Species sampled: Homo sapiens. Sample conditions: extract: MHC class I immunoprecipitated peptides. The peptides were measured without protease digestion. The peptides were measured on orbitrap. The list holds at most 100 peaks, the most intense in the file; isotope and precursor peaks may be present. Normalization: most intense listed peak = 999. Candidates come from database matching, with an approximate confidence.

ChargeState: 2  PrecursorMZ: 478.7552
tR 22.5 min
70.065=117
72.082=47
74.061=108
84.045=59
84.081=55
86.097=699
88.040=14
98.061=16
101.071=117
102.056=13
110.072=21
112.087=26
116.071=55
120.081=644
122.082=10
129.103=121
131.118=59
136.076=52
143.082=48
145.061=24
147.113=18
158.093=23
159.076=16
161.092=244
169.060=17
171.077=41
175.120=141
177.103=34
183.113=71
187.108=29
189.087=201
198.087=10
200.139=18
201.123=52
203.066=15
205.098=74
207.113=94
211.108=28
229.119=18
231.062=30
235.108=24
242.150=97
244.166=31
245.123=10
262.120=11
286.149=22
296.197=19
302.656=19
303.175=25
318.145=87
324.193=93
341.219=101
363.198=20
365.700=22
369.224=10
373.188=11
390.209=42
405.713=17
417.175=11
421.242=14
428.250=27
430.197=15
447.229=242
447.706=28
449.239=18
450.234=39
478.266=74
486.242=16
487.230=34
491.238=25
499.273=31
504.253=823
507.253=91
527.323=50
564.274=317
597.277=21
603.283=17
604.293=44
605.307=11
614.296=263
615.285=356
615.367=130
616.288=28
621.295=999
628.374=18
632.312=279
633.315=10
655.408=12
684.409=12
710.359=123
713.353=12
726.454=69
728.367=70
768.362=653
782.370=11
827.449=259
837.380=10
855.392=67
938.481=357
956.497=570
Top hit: DDAKVSPPK
Confidence: highly likely, 90%
Molecular formula: C41H69N11O15
Calculated mass: 955.4975 Da
Precursor error: -1.7 ppm
Explained intensity: 8%
Ions assigned: 70.065 -> P immonium; 72.082 -> V immonium; 84.081 -> K-NH3 immonium; 88.040 -> a1; 129.103 -> y1-H2O; 147.113 -> y1; 203.066 -> a2; 231.062 -> b2; 244.166 -> y2; 324.193 -> y3-NH3; 341.219 -> y3; 421.242 -> y8++; 428.250 -> y4; 430.197 -> b4; 527.323 -> y5; 655.408 -> y6; 713.353 -> b7; 726.454 -> y7